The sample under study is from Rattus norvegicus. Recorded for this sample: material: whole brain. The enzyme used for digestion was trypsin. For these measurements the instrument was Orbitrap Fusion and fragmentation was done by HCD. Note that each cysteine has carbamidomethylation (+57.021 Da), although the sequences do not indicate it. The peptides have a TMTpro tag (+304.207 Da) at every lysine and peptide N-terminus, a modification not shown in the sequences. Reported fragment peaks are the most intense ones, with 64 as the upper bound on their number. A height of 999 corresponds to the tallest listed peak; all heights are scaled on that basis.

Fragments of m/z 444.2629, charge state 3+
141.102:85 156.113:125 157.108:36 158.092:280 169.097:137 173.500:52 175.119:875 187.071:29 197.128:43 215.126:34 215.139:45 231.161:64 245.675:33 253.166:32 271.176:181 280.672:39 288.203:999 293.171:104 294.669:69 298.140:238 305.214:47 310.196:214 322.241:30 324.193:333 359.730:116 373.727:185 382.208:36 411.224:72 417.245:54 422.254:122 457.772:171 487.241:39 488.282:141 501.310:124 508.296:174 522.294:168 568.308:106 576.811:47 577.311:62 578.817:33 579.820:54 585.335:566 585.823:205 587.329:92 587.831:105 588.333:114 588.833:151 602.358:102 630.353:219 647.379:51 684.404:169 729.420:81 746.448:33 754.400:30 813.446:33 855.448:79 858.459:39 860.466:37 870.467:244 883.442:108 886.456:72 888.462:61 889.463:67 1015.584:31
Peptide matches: {"RGEVPAELR": "99%"}
Modified residues: only the fixed ones
Theoretical neutral mass: 1329.7689 Da
Explained intensity: 70%
Backbone bonds with an ion: 8 of 8
From protein: NSFL1 cofactor p47 (Nsfl1c, O35987)
Location: 215-223
Organism: Rattus norvegicus
Precursor neutral mass: 1329.767 Da
Order not shown by the fragments: none
Fragment assignments: y1 +R 175.119 | y2 +L 288.203 | y3 +E 417.245 | y4 +A 488.282 | y5 +P 585.335 | y5 2+ 293.171 | y6 +V 684.404 | y7 +E 813.446 | y8 +G 870.467 | b1 2+ +R 231.161 | b3 +GE 647.379 | b3 2+ 324.193 | b4 +V 746.448 | b4 2+ 373.727 | b5 2+ +P 422.254 | b6 2+ +A 457.772 | b7 2+ +E 522.294 | y1-H2O 157.108 | y1-NH3 158.092 | y2-NH3 271.176 | y5-NH3 568.308 | b2-NH3 501.310 | b3-NH3 630.353 | b4-NH3 729.420 | internal-PA-CO 141.102 | internal-PA 169.097 | internal-GE 187.071 | internal-VP 197.128 | internal-PAE 298.140 | internal-PAEL 411.224 | cleaved tag 305.214